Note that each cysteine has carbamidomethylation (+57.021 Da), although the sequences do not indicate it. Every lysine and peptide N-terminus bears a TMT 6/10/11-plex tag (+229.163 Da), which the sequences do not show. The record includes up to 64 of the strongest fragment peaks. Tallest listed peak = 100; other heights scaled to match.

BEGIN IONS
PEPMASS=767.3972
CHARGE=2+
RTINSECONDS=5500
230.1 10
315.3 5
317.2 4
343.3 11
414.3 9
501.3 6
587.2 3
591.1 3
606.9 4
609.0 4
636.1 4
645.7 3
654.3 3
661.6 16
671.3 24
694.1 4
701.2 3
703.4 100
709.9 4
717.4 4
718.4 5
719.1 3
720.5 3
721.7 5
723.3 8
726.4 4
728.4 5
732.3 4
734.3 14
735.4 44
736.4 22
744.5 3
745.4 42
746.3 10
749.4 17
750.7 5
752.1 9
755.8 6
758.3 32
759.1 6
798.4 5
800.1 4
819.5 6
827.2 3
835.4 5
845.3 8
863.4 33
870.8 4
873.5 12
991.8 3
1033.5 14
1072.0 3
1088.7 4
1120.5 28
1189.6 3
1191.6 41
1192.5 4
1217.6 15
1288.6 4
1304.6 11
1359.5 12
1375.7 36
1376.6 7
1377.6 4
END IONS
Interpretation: LASCTTPQEAAR
Match probability: 0.99
Not ruled out: -
Chemical formula: C60[13C]4H109N18[15N]O22S; Mass error: -1.4 ppm; Explained intensity: 37%; Bonds covered: 7 of 11; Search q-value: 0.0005; Measured neutral mass: 1532.780 Da; Specificity: one end was not made by the enzyme; Order not fixed by the main ion series: P7-E9, A11-R12
Marked peaks:
1191.6,y11
863.4,b6
758.3,precursor-H2O(2+)
1120.5,y10
671.3,y6
1217.6,b9
734.3,a5
1033.5,y9
873.5,y8
343.3,b1
414.3,b2
845.3,b6-H2O
501.3,b3
315.3,a1
317.2,y3
1192.5,y11+i
1288.6,b10
654.3,y6-NH3
1189.6,a9
744.5,b5-H2O

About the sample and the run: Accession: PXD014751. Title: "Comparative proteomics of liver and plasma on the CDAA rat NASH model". Species: Rattus norvegicus. Experimental condition: strain: Han Wistar (RjHan:WI); time: 12 weeks on diet; diet: CDAA and CSAA animals mixed in one TMT plex. The protease here was trypsin. The mass spectrometer used was Orbitrap Fusion Lumos, with CID as the fragmentation method. The fragment scans are low resolution (about ±0.5 m/z).